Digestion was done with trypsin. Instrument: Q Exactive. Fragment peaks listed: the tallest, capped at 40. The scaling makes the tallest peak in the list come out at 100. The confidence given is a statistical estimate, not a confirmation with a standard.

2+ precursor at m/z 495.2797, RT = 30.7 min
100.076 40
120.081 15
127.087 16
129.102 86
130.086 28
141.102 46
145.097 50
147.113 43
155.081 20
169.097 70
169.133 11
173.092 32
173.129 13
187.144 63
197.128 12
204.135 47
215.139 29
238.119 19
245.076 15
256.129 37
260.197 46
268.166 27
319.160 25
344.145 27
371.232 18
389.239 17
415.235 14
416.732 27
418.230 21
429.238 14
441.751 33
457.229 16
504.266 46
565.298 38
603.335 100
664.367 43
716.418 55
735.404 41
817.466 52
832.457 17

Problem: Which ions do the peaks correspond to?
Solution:
147.113 → y1 +K
260.197 → y2 +L
389.239 → y3 +E
504.266 → y4 +D
603.335 → y5 +V
716.418 → y6 +L
817.466 → y7 +T
173.092 → b2 +AT
129.102 → y1-H2O
130.086 → y1-NH3
371.232 → y3-H2O
155.081 → b2-H2O
256.129 → b3-H2O
145.097 → a2
344.145 → int(VDE)
429.238 → int(TLVD)
457.229 → int(LVDE)

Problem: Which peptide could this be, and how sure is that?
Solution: ATTLVDELK, probability 0.99